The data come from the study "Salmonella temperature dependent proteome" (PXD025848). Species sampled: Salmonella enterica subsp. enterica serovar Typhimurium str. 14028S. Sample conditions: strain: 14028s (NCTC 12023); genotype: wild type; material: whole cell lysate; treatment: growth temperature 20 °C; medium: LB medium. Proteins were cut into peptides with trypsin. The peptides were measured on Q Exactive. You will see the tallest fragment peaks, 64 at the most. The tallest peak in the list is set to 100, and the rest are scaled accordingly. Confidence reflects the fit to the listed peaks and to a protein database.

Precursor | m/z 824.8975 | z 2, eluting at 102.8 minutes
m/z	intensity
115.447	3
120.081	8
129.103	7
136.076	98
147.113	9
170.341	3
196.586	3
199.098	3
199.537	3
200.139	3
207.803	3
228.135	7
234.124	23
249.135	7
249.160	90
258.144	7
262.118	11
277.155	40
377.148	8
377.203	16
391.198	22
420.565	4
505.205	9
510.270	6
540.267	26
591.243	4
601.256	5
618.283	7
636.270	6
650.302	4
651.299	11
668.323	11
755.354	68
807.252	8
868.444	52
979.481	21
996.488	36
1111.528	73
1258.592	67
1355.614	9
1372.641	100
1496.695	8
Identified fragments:
- y1 +K, 147.113
- y3 +TE, 377.203
- y4 +Y, 540.267
- y5 +Q, 668.323
- y6 +S, 755.354
- y7 +L, 868.444
- y8 +Q, 996.488
- y9 +D, 1111.528
- y10 +F, 1258.592
- y11 +N, 1372.641
- b2 +YL, 277.155
- b3 +N, 391.198
- y1-18, 129.103
- y2-18, 258.144
- y5-17, 651.299
- y8-17, 979.481
- b5-17, 636.270
- b11-18, 1355.614
- a2, 249.160
- int(LN-28), 200.139
- int(LN), 228.135
- int(NF-28), 234.124
- int(NF), 262.118
- int(NFD), 377.148
- int(NFDQ), 505.205
- immonium F, 120.081
- immonium Y, 136.076
First choice: YLNFDQLSQYTEK
Est. probability: 99%
Elemental formula: C75H109N17O25 | Calculated mass: 1647.7781 Da | Precursor mass error: +1.5 ppm | Explained intensity: 92% | Bonds covered: 10 of 12 | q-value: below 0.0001 | Neutral mass: 1647.780 Da | Order not fixed by the main ion series: Y1-L2, T11-E12